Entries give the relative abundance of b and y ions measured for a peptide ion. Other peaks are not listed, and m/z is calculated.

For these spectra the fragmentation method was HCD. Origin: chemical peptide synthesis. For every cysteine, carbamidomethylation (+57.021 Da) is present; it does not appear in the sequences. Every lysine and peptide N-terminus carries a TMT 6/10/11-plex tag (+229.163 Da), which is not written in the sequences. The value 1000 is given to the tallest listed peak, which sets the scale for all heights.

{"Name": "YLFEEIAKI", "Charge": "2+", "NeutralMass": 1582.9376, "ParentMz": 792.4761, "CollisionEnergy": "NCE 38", "mz_values": [1191.719,1095.592,1078.635,1024.555,931.566,911.471,802.524,782.429,726.929,673.481,653.386,560.397,506.318,489.360,393.234], "intensity_values": [190,200,280,250,210,510,210,330,280,240,250,500,630,380,1000], "annotation": ["y8","b7","y7","b6","y6","b5","y5","b4","b8 2+","y4","b3","y3","b2","y2","b1"]}

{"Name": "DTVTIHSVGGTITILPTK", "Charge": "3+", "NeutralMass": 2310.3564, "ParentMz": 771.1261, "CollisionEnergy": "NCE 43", "mz_values": [983.536,901.592,896.504,800.544,759.445,687.460,649.351,646.361,598.827,574.376,570.317,545.313,541.806,492.272,477.323,448.756,446.245,376.276,345.197,287.692], "intensity_values": [30,60,70,40,670,250,60,750,100,1000,110,210,50,520,170,410,130,370,80,40], "annotation": ["b7","y6","b6","y5","b5","y4","b11 2+","b4","b10 2+","y3","b9 2+","b3","b8 2+","b7 2+","y2","b6 2+","b2","y1","b1","y3 2+"]}

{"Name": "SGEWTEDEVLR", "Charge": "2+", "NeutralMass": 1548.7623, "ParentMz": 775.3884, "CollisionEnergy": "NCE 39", "mz_values": [1262.574,1233.575,1176.553,1163.505,1047.510,1034.463,919.436,861.431,790.393,760.384,689.346,631.341,516.314,503.266,387.271,374.224,317.202,288.203,175.119], "intensity_values": [50,60,20,200,120,370,100,80,150,60,250,200,890,560,320,130,200,150,1000], "annotation": ["b9","y10","y9","b8","y8","b7","b6","y7","b5","y6","b4","y5","y4","b3","y3","b2","b1","y2","y1"]}

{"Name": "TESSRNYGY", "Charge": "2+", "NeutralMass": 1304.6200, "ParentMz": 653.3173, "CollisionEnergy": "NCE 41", "mz_values": [975.417,846.374,672.310,634.325,562.780,547.292,460.260,452.738,395.716,331.218,239.103,182.081], "intensity_values": [209,539,88,505,264,703,692,187,406,308,780,1000], "annotation": ["y8","y7","y5","b4","b8 2+","b3","b2","b6 2+","b5 2+","b1","y2","y1"]}

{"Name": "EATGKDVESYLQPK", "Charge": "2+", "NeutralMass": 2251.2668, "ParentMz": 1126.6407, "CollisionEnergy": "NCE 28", "mz_values": [1779.953,1651.894,1288.715,1192.677,1159.672,1093.609,1060.604,964.567,947.538,945.577,912.019,890.480,877.534,861.496,826.451,769.909,714.471,688.377,644.861,601.387,531.298,473.328,430.250,376.276,359.213], "intensity_values": [70,20,50,80,20,30,160,90,90,50,20,210,30,30,80,20,40,10,10,120,40,1000,30,50,30], "annotation": ["b12","b11","b8","y8","b7","y7","b6","y6","y13 2+","b5","y12 2+","b12 2+","y5","y11 2+","b11 2+","b10 2+","y4","b9 2+","b8 2+","y3","b3","y2","b2","y1","b1"]}

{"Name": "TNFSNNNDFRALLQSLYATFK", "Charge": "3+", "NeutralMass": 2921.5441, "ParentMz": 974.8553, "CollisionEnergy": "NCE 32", "mz_values": [1483.872,1412.835,1299.751,1296.674,1274.145,1239.653,1200.611,1186.667,1166.118,1150.087,1136.517,1122.602,1114.568,1065.581,1058.608,1033.037,1021.490,1008.559,976.495,971.576,951.538,932.979,907.447,894.024,868.950,858.492,820.490,812.407,793.404,755.865,720.347,695.429,679.361,624.392,592.329,523.344,445.261,376.276,331.218], "intensity_values": [32,16,32,81,32,48,48,65,81,81,516,32,113,32,97,113,32,16,81,48,16,65,32,1000,48,161,32,48,48,16,48,145,48,129,65,113,65,194,65], "annotation": ["y11","y10","y9","y20 2+","b20 2+","y19 2+","b19 2+","y8","y18 2+","b18 2+","b8","y17 2+","b17 2+","y16 2+","y7","b16 2+","b7","y15 2+","b15 2+","y6","y14 2+","b14 2+","b6","y13 2+","b13 2+","y5","y12 2+","b12 2+","b5","b11 2+","b10 2+","y4","b4","y3","b3","y2","b2","y1","b1"]}

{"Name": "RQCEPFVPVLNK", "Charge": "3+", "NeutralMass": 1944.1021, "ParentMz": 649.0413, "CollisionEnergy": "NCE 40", "mz_values": [1146.593,1142.714,1047.524,900.456,898.592,803.403,799.524,702.471,674.361,622.326,603.403,573.800,524.266,514.330,490.319,450.732,402.205,400.266,386.271,376.276,337.684,257.669,193.639], "intensity_values": [110,20,350,50,40,230,770,310,30,40,900,160,700,40,650,1000,480,50,100,390,80,50,10], "annotation": ["b7","y8","b6","b5","y6","b4","y5","y4","b3","b8 2+","y3","b7 2+","b6 2+","b2","y2","b5 2+","b4 2+","y5 2+","b1","y1","b3 2+","b2 2+","b1 2+"]}

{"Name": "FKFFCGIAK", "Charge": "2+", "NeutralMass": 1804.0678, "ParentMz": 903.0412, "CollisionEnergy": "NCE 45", "mz_values": [1429.807,1358.770,1245.685,1188.664,1071.586,1028.633,924.517,881.565,777.449,734.497,623.346,617.418,594.836,560.397,514.820,447.313,377.239,376.276], "intensity_values": [30,80,280,170,140,220,130,430,190,1000,100,230,70,100,50,590,690,800], "annotation": ["b8","b7","b6","b5","y7","b4","y6","b3","y5","b2","b6 2+","y4","b5 2+","y3","b4 2+","y2","b1","y1"]}